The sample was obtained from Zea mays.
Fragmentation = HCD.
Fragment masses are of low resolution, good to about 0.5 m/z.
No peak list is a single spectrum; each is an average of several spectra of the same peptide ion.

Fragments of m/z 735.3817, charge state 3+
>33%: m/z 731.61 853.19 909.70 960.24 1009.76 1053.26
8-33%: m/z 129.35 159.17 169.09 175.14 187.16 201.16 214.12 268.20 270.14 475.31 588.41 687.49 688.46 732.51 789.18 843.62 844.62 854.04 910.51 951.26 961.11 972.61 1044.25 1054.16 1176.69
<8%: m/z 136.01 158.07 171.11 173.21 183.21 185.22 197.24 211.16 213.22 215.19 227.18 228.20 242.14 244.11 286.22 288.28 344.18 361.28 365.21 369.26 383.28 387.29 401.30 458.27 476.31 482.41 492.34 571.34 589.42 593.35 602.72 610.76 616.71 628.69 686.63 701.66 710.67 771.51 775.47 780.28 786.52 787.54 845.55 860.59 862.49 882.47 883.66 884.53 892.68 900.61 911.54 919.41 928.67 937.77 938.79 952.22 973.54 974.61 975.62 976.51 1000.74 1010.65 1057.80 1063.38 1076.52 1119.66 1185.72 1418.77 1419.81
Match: VSVTLQDGREFEGVVLNADR
Reliability: 0.99
Monoisotopic mass: 2203.1233 Da
Order not fixed by the main ion series: G8-E10, A18-D19
Annotated peaks: 960.24 = y17++; 853.19 = y15++; 731.61 = y13++; 909.70 = y16++; 1053.26 = y19++; 1009.76 = y18++; 789.18 = y14++; 687.49 = y6; 588.41 = y5; 843.62 = y8; 175.14 = y1; 187.16 = b2; 159.17 = a2; 475.31 = y4; 268.20 = b3-H2O; 951.26 = y17-H2O++; 169.09 = b2-H2O; 972.61 = y9; 1044.25 = y19-H2O++; 688.46 = y6 13C; 387.29 = b4; 1418.77 = b13; 369.26 = b4-H2O; 973.54 = y9 13C; 589.42 = y5 13C; 458.27 = y4-NH3; 476.31 = y4 13C; 286.22 = b3; 1119.66 = y10; 361.28 = y3; 786.52 = y7; 482.41 = b5-H2O; 571.34 = y5-NH3; 1419.81 = b13 13C